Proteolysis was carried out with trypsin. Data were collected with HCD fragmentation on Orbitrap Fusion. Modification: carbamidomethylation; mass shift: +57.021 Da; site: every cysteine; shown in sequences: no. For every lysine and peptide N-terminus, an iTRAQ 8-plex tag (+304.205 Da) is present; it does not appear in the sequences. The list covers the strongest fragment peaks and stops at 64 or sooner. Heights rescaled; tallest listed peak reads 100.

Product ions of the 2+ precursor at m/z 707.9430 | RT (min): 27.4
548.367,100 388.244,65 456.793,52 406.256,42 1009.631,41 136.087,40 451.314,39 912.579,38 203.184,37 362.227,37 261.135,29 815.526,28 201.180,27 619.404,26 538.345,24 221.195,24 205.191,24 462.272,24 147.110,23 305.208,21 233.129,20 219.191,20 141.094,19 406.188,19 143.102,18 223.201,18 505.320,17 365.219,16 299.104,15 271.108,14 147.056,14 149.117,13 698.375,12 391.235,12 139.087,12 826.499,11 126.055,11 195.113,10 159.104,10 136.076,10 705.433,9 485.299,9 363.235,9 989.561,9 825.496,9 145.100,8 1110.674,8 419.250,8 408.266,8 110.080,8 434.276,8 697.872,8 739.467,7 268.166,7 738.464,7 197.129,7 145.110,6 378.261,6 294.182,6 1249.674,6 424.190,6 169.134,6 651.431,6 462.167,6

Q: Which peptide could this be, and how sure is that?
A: {"TPPPVAPK": 0.99}

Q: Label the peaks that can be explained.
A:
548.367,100[y2] 388.244,65[?] 456.793,52[y6++] 406.256,42[b1] 1009.631,41[y7] 136.087,40[?] 451.314,39[y1] 912.579,38[y6] 203.184,37[?] 362.227,37[?] 261.135,29[?] 815.526,28[y5] 201.180,27[?] 619.404,26[y3] 538.345,24[?] 221.195,24[?] 205.191,24[?] 462.272,24[PPPVA internal] 147.110,23[?] 305.208,21[?] 233.129,20[?] 219.191,20[?] 141.094,19[?] 406.188,19[?] 143.102,18[?] 223.201,18[?] 505.320,17[y7++] 365.219,16[PPVA internal] 299.104,15[?] 271.108,14[?] 147.056,14[?] 149.117,13[?] 698.375,12[?] 391.235,12[PPPV internal] 139.087,12[?] 826.499,11[?] 126.055,11[?] 195.113,10[?] 159.104,10[?] 136.076,10[?] 705.433,9[?] 485.299,9[b2-H2O] 363.235,9[?] 989.561,9[?] 825.496,9[?] 145.100,8[?] 1110.674,8[?] 419.250,8[?] 408.266,8[y5++] 110.080,8[?] 434.276,8[?] 697.872,8[?] 739.467,7[?] 268.166,7[PVA internal] 738.464,7[?] 197.129,7[?] 145.110,6[?] 378.261,6[a1] 294.182,6[PPV internal] 1249.674,6[?] 424.190,6[?] 169.134,6[?] 651.431,6[?] 462.167,6[?]

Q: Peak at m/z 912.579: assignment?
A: m/z 912.579 represents y6, namely the last 6 residues (PPVAPK), charge 1+.

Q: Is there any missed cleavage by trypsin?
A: None were missed.

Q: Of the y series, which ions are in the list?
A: y1, y2, y3, y5, y6 and y7.